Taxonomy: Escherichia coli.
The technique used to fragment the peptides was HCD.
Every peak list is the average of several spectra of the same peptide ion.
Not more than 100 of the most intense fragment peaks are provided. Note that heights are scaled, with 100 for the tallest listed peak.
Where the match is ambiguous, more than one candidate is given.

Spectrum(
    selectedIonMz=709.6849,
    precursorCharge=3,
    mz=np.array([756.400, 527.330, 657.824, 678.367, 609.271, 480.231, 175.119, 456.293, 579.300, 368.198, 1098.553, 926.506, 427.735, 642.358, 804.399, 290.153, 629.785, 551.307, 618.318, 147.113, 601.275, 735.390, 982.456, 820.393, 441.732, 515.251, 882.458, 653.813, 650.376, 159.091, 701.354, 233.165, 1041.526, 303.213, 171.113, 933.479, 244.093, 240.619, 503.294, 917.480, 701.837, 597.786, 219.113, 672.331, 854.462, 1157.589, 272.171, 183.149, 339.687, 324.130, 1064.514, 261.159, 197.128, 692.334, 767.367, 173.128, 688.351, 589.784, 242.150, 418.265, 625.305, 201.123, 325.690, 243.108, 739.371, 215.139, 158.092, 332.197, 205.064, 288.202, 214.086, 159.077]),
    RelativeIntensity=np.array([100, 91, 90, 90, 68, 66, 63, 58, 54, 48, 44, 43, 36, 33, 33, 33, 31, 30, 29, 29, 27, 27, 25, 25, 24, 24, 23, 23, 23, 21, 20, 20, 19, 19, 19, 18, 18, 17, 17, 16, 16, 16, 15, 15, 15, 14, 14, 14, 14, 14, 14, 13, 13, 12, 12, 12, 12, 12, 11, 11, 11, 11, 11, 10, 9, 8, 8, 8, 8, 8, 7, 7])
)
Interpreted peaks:
| m/z | ion |
|---|---|
| 158.092 | y1-NH3 |
| 171.113 | GI internal |
| 175.119 | y1 |
| 205.064 | M[Oxidation]G internal |
| 240.619 | b4^2 |
| 288.202 | y2 |
| 290.153 | b5^2 |
| 324.130 | EGH internal |
| 339.687 | b6^2 |
| 368.198 | b7^2 |
| 441.732 | b8^2 |
| 456.293 | y4 |
| 480.231 | b4 |
| 515.251 | b9^2 |
| 527.330 | y5 |
| 551.307 | a5 |
| 579.300 | b5 |
| 601.275 | b11^2 |
| 629.785 | b12^2 |
| 642.358 | y6 |
| 650.376 | a6 |
| 678.367 | b6 |
| 688.351 | parent-CH4SO^3 |
| 735.390 | b7 |
| 739.371 | y7-NH3 |
| 756.400 | y7 |
| 854.462 | a8 |
| 882.458 | b8 |
| 926.506 | y9 |
| 1041.526 | y10 |
| 1098.553 | y11 |
Peptide candidates:
#1 REGHVVGFM[Oxidation]GDGINDAPALR 0.99
Mods: oxidation on M9 | Molecular formula: C90H143N29O29S | Calculated mass: 2126.0327 Da | Backbone bonds with an ion: 15 of 19